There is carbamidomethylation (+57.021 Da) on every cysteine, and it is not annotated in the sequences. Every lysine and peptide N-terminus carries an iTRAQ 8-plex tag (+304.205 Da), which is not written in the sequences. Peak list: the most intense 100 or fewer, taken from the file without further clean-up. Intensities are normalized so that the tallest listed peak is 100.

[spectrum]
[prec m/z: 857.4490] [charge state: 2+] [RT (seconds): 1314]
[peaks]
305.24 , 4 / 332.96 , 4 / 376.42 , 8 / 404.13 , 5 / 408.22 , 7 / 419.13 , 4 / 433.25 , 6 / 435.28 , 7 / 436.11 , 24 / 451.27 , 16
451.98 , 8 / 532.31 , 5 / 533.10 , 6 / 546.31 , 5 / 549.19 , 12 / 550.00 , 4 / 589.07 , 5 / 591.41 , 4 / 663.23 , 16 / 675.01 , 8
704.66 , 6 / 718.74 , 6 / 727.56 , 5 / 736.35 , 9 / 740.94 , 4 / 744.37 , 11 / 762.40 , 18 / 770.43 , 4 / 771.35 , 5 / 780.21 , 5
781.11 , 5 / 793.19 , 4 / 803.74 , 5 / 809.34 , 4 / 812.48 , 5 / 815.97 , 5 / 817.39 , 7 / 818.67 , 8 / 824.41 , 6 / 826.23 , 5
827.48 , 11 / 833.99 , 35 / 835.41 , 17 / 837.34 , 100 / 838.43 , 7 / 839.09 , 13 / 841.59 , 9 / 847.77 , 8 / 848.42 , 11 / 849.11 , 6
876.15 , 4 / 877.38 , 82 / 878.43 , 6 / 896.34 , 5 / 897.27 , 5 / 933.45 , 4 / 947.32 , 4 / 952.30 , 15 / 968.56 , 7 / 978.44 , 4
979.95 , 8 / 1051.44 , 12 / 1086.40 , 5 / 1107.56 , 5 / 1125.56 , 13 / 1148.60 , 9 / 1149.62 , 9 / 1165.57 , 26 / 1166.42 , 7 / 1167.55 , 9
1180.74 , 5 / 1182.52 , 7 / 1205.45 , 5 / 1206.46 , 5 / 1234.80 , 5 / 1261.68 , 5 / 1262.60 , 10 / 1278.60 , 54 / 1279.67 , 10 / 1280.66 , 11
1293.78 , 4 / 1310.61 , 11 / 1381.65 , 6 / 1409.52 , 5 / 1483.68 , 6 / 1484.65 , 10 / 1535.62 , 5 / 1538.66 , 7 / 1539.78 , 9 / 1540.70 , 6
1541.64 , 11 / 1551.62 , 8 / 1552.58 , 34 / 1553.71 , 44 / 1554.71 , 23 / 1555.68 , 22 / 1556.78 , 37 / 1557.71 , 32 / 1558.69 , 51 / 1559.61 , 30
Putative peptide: MLNVDTFGQASAR
Probability correct: 99%
Modified residues: only the fixed ones
Formula: C66[13C]7H120N21[15N]O23S
Mass error: +0.7 ppm
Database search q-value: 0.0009
Order not fixed by the main ion series: S11-A12
Identified fragments: y4 at 404.13 | y7 at 736.35 | y8 at 837.34 | y8++ at 419.13 | y9 at 952.30 | y10 at 1051.44 | y11 at 1165.57 | y12 at 1278.60 | b1 at 436.11 | b2 at 549.19 | b3 at 663.23 | b4 at 762.40 | b5 at 877.38 | b6 at 978.44 | b7 at 1125.56 | b8 at 1182.52 | b9 at 1310.61 | b10 at 1381.65 | b12 at 1539.78 | b4-H2O at 744.37 | b7-H2O at 1107.56 | a1 at 408.22 | prec-H2O++ at 848.42 | b2 M+1 at 550.00 | y8 M+1 at 838.43 | b5 M+1 at 878.43 | y11 M+1 at 1166.42 | y12 M+1 at 1279.67 | b12 M+1 at 1540.70

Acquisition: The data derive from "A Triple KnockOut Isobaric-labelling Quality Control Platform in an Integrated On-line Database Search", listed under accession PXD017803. Taxonomy: Saccharomyces cerevisiae. The study presents a quality control platform for isobaric-tag (TMTpro) quantification built on a Triple Knock-Out yeast digest standard, in which knockout channels reveal ratio compression from ion interference. Labelled standard digests are acquired with different acquisition methods to compare interference and instrument performance. Digested with trypsin. Fragmentation method: CID. Fragment m/z values are accurate only to about 0.5.